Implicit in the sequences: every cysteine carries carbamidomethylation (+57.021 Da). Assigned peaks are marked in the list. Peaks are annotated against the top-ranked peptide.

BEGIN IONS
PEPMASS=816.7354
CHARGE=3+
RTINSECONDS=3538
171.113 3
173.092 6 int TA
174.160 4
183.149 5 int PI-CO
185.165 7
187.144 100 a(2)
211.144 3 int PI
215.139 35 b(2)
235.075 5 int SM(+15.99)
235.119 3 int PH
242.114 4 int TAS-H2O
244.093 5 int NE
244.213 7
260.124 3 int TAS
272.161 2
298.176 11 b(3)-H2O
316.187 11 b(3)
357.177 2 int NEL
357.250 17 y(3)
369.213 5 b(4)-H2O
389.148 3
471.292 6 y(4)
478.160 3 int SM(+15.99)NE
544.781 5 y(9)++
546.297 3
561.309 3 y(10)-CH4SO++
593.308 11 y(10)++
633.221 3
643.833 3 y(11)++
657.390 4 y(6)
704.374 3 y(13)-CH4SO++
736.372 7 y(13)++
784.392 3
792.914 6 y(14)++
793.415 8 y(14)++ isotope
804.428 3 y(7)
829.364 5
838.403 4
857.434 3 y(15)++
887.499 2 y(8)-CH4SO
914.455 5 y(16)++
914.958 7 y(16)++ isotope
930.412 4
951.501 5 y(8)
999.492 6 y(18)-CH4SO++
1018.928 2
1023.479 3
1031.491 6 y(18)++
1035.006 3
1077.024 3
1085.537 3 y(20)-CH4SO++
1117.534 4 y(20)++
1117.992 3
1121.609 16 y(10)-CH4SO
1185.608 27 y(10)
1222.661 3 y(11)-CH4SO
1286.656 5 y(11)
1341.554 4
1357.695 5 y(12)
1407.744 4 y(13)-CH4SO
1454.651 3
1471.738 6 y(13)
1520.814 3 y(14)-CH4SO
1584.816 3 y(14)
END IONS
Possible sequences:
1. TITASM(+15.99)NELNATPHFM(+15.99)SVNPIK (confidence 0.99)
Modifications: oxidation on M6 and oxidation on M16 | Calculated monoisotopic mass: 2447.1825 Da | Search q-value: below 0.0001 | Taxon: Entamoeba histolytica | Residues whose order the peaks leave open: T1-I2, S5-M6, S17-V18, P20-K22

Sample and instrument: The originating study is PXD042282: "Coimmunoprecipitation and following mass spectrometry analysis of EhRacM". Taxon: Entamoeba histolytica HM-1:IMSS. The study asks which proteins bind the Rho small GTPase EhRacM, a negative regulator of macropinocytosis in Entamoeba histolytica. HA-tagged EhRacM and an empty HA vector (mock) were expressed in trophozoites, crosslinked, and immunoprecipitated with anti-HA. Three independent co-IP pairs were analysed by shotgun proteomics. Conditions of this sample: strain: HM-1:IMSS; material: trophozoites; genotype: HA-EhRacM overexpression; treatment: DSP crosslinking; medium: BIS medium; extract: anti-HA co-immunoprecipitation eluate. Proteolytic enzyme: trypsin. Data were collected on Orbitrap Fusion Lumos.